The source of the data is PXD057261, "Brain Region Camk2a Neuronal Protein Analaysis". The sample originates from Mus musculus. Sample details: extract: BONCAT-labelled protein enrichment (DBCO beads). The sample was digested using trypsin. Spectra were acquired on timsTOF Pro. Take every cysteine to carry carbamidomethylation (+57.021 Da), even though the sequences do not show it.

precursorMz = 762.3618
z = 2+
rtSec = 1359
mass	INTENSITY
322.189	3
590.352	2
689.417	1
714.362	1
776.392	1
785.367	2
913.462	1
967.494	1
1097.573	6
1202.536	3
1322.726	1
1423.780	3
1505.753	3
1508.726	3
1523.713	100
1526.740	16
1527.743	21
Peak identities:
322.189,y2
1097.573,y8
1202.536,b10
1523.713,p
Interpretation: (-17.03)-QAEDIRDIYDFR
Probability correct: 60%
Alternatives: none of these (prob. 40%)
Observed mass: 1522.709 Da